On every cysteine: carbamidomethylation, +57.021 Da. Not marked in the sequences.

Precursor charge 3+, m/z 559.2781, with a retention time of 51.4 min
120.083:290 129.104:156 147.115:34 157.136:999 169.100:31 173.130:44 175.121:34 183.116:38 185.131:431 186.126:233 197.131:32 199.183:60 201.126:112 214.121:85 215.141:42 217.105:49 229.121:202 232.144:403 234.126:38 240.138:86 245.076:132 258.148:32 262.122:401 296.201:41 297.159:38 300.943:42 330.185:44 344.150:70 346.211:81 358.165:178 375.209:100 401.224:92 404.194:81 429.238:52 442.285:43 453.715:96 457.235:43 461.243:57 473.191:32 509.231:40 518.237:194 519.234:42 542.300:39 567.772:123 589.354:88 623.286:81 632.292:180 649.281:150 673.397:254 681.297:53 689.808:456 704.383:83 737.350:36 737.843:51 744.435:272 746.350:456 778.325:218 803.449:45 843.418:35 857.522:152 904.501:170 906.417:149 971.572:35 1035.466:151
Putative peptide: AIIDEVEKEMNGDGR
Match confidence: high
Mods: none; Elemental formula: C68H114N20O27S; Mass error: +14.4 ppm; Share of listed intensity explained: 60%; Bond coverage: 12 of 14; Protein: Phosphoglucosamine mutase (glmM, A0AAW9JVI3); Position in protein: 395-409; Species: Carnobacterium maltaromaticum; Neutral mass: 1674.812 Da; Residues whose order the peaks leave open: A1-I2, G12-D13
Labelled peaks: 175.12 -> y1, 232.14 -> y2, 404.19 -> y4, 518.24 -> y5, 649.28 -> y6, 778.33 -> y7, 906.42 -> y8, 453.72 -> y8(2+), 1035.47 -> y9, 567.77 -> y10(2+), 632.29 -> y11(2+), 689.81 -> y12(2+), 746.35 -> y13(2+), 185.13 -> b2, 509.23 -> y9-H2O(2+), 623.29 -> y11-H2O(2+), 681.30 -> y12-NH3(2+), 737.35 -> y13-H2O(2+), 737.84 -> y13-NH3(2+), 157.14 -> a2, 201.13 -> internal ID-CO, 229.12 -> internal ID, 240.14 -> internal EK-H2O, 258.15 -> internal EK, 344.15 -> internal DEV, 358.17 -> internal IDE, 457.24 -> internal IDEV, 473.19 -> internal DEVE
Probable co-eluting peptide: FNLAIVDGAAK, 2+, precursor 559.82. Ions: 147.12 -> y1, 262.12 -> b2, 346.21 -> y4, 375.21 -> b3, 461.24 -> y5, 673.40 -> y7, 744.44 -> y8, 857.52 -> y9

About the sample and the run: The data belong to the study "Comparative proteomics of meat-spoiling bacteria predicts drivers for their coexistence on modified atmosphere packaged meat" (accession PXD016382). Cells lysed in 8 M urea by bead beating, reduced (DTT), alkylated (chloroacetamide), trypsin digested, desalted; nanoLC C18 50 min gradient on Q Exactive HF-X, DDA, HCD, positive mode, label-free quantification. Conditions of this sample: material: bacterial cells; medium: meat simulation medium; time: exponential growth phase. Digestion was done with trypsin. Instrument: Q Exactive HF-X, HCD.